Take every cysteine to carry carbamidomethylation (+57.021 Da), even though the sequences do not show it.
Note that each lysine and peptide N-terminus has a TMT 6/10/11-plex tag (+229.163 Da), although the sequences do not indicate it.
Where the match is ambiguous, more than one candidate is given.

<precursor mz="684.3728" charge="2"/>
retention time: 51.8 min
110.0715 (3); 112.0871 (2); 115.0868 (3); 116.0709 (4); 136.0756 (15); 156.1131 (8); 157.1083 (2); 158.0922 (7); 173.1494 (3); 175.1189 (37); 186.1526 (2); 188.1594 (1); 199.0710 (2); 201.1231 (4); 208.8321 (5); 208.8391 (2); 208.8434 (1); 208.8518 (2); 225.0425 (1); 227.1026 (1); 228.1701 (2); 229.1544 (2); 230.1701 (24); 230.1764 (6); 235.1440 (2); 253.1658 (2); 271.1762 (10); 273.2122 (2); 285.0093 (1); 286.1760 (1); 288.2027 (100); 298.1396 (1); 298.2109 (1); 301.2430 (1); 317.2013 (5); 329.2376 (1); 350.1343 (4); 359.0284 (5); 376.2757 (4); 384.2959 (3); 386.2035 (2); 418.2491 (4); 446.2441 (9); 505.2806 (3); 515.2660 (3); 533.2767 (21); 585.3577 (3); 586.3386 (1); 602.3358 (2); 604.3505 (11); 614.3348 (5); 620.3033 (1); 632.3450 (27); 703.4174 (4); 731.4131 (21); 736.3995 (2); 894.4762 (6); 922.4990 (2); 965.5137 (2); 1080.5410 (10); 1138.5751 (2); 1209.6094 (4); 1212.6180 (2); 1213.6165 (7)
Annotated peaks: [(175.1189, "y1 +R"), (288.2027, "y2 +I"), (736.3995, "y6"), (922.4990, "y8 +SV"), (317.2013, "b1 +S"), (446.2441, "b2 +E"), (533.2767, "b3 +S"), (632.3450, "b4 +V"), (731.4131, "b5 +V"), (894.4762, "b6 +Y"), (965.5137, "b7 +A"), (1080.5410, "b8 +D"), (157.1083, "y1-H2O"), (158.0922, "y1-NH3"), (271.1762, "y2-NH3"), (386.2035, "y3-NH3"), (620.3033, "y5-NH3"), (515.2660, "b3-H2O"), (614.3348, "b4-H2O"), (418.2491, "a2"), (505.2806, "a3"), (604.3505, "a4"), (703.4174, "a5"), (286.1760, "internal-SVV"), (350.1343, "internal-YAD"), (112.0871, "immonium R-NH3"), (136.0756, "immonium Y"), (230.1701, "intact tag")]
Peptide matches:
1) SESVVYADIR, probability 0.99
Formula: C57[13C]4H99N14[15N]O20
Mass error: +1.1 ppm
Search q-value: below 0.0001
From protein: Myelin protein zero-like protein 1 (MPZL1, O95297)
Species: Homo sapiens
Observed mass: 1366.731 Da
Residues the ladder does not order: none

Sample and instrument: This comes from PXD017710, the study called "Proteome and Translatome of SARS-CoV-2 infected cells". The sample was sourced from Homo sapiens. Recorded for this sample: run type: fraction series; material: cells; fraction: 2. For digestion, trypsin was used. Acquisition details: instrument Q Exactive HF, fragmentation HCD.